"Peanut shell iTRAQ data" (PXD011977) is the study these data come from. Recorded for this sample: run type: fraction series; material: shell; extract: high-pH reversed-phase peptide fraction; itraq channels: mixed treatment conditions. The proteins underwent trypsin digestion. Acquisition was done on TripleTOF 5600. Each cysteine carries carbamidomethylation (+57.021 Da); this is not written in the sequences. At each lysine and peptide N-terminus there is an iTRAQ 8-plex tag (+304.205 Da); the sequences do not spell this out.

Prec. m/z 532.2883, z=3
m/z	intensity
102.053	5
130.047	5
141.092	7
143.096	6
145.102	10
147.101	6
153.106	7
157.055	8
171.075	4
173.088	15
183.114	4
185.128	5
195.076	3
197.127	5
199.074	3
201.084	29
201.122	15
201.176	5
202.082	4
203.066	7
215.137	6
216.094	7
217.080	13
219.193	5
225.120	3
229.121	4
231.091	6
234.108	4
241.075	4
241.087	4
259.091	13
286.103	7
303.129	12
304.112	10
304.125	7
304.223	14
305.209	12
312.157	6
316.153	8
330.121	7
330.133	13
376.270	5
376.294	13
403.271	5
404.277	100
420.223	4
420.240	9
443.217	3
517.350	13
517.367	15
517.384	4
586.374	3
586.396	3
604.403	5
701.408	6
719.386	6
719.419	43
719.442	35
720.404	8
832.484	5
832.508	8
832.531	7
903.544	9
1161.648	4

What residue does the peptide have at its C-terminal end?
It is threonine (T).

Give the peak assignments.
234.108: y2 +NT
404.277: b1 +V
517.367: b2 +I
604.403: b3 +S
719.419: b4 +D
832.508: b5 +I
903.544: b6 +A
1161.648: b8 +EE
216.094: y2-H2O
217.080: y2-NH3
303.129: y3-H2O
304.112: y3-NH3
586.396: b3-H2O
701.408: b4-H2O
443.217: internal IAEE

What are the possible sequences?
1) VISDIAEEISNT, very strong, 99%